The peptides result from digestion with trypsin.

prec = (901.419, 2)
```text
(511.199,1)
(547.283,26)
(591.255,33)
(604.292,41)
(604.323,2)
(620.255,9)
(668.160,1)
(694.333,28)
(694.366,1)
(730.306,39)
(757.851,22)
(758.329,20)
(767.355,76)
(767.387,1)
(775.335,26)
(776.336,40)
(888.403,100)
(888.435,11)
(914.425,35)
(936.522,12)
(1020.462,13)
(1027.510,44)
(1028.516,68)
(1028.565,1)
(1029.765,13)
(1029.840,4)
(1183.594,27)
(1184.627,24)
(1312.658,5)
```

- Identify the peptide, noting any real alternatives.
  TWDSEGVIFYGDTSPK [secure]

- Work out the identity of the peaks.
  y5 at 547.283; y6 at 604.292; y14++ at 757.851; y7 at 767.355; b7 at 775.335; b8 at 888.403; y8 at 914.425; y9 at 1027.510; y11 at 1183.594; y12 at 1312.658

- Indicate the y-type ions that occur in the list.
  y5, y6, y7, y8, y9, y11, y12 and y14.

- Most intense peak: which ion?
  The ion observed at m/z 888.403 is b8. It represents the first 8 residues (TWDSEGVI), charge 1+.

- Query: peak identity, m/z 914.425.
  The signal at m/z 914.425 corresponds to y8, namely the last 8 residues (FYGDTSPK), charge 1+.